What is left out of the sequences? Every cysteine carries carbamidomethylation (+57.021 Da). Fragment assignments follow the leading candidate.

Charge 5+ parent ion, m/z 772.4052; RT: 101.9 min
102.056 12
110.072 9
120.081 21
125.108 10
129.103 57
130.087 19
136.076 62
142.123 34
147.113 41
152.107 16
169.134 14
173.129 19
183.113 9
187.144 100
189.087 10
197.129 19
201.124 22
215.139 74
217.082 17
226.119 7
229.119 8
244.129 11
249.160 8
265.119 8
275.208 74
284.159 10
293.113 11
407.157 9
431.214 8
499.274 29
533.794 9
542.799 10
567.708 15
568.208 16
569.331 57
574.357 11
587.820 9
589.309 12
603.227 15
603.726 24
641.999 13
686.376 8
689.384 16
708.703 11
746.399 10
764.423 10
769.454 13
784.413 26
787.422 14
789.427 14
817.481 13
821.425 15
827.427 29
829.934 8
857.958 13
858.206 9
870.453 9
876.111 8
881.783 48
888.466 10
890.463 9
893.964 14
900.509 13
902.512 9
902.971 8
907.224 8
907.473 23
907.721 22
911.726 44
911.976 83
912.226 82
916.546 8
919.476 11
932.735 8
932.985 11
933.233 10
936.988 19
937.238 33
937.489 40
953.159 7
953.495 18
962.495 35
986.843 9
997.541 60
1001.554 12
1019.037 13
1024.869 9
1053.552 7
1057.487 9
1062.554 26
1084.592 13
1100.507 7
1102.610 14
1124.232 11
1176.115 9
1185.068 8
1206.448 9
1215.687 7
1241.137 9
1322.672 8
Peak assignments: 147.113 y1; 275.208 y2; 574.357 y5; 689.384 y6; 817.481 y7; 916.546 y8; 587.820 y10^2; 893.964 y15^2; 962.495 y16^2; 641.999 y16^3; 1019.037 y17^2; 1062.554 y18^2; 708.703 y18^3; 746.399 y19^3; 1176.115 y20^2; 784.413 y20^3; 827.427 y21^3; 881.783 y22^3; 919.476 y23^3; 953.159 y24^3; 986.843 y25^3; 215.139 b2; 431.214 b4; 787.422 b7; 900.509 b8; 1001.554 b9; 1102.610 b10; 1215.687 b11; 129.103 y1-18; 130.087 y1-17; 953.495 y16-18^2; 1053.552 y18-18^2; 197.129 b2-18; 284.159 b3-18; 1084.592 b10-18; 542.799 b10-18^2; 902.971 b16-17^2; 187.144 a2; 173.129 internal LS-28; 183.113 internal LS-18; 189.087 internal TS; 201.124 internal LS; 217.082 internal SE; 229.119 internal LD; 244.129 internal DK; 265.119 internal YE-28; 293.113 internal YE; 407.157 internal YEN; 102.056 immonium E; 110.072 immonium H; 136.076 immonium Y
Best match: LTSELDKLTTLYENLSIHNQQLEEEVKDLADKK, confident
Mods: none
Chemical formula: C168H277N43O60
Bonds covered: 21 of 32
From protein: Serine/threonine-protein kinase MRCK alpha (CDC42BPA, Q5VT25)
Location: 779-811
Species: Homo sapiens
Residues whose order the peaks leave open: L1-T2, S3-E4, L5-K7, N19-E23, L29-D31

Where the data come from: The biological material was derived from Homo sapiens. Sample details: material: bladder tissue; method: LC-MS/MS, Q Exactive HF. The digesting enzyme was trypsin. Fragmentation: HCD.